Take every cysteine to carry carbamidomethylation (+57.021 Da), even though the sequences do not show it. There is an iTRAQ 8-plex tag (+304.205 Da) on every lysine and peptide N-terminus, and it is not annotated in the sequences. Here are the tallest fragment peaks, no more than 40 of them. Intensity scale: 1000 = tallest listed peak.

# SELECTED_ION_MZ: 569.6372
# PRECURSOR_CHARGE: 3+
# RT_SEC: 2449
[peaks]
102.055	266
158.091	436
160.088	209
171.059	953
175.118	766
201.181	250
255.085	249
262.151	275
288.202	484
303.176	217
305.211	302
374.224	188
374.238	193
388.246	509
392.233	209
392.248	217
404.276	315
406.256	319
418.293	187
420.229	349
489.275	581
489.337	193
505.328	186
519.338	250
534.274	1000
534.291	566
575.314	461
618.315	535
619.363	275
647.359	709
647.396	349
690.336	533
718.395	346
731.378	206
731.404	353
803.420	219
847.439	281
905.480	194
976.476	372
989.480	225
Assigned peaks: b2 534.274; y1 175.118; b3 647.359; y5 489.275; y6 618.315; y1-NH3 158.091; b6 976.476; y7 731.404; b1 420.229; b4 718.395; intact tag 305.211; b5 847.439; a3 619.363; immonium E 102.055; y9 989.480; y3 303.176; a1 392.248
Peptide call: DNLAEELESVAGR 0.90
Elemental formula: C64[13C]7H119N20[15N]O27
Calculated mass: 1705.8789 Da
Mass error: +6.3 ppm
Bonds covered: 10 of 12
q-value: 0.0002
Protein: Nestin (Nes, Q6P5H2)
Protein positions: 82-94
Precursor neutral mass: 1705.890 Da
Residues whose order the peaks leave open: S9-V10, A11-G12

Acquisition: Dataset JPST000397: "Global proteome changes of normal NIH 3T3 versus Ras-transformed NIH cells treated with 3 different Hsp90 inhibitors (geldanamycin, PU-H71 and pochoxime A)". The sample analysed here came from Mus musculus. The sample: material: cultured fibroblast cells; time: 24 h treatment; medium: DMEM with 10% fetal bovine serum; mixed in run: normal NIH-3T3 and Ras-transformed NIH-3T3 cells treated with vehicle (DMSO), geldanamycin, PU-H71 or pochoxime A. Digestion protease: trypsin. Instrument of acquisition: TripleTOF 5600.